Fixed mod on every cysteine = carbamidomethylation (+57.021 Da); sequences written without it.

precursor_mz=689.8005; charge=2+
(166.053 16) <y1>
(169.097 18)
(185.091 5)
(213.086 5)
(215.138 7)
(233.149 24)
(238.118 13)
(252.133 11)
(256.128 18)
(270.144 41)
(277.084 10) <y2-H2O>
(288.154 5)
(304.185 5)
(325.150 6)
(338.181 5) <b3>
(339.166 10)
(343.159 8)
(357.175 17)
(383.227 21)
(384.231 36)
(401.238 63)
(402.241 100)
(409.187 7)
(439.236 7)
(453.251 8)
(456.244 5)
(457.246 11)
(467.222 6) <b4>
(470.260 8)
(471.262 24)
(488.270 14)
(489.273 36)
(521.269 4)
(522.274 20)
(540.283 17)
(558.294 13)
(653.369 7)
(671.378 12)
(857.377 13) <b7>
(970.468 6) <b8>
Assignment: SLHEFNELNEM[+15.9949] 0.90
Precursor error: -0.5 ppm
Residues whose order the peaks leave open: S1-H3, F5-E7, N9-E10

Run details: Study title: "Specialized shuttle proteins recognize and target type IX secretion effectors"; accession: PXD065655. Biological source: Flavobacterium johnsoniae. Cells cross-linked with DSSO, lysed in DDM, anti-GFP agarose pull-down, short SDS-PAGE stacking, in-gel trypsin digest; nanoLC C18 50 cm, Q Exactive Plus, data-dependent top-10 HCD, label-free quantification. Experimental condition: strain: CJ1827 (streptomycin-resistant derivative of ATCC 17061); material: cell lysate; medium: Casitone Yeast Extract (CYE); extract: anti-GFP co-immunoprecipitation after DSSO cross-linking. Cleavage enzyme: trypsin. Mass spectrometer: Q Exactive Plus. Fragment peaks have been charge-reduced to 1+ wherever their charge could be determined.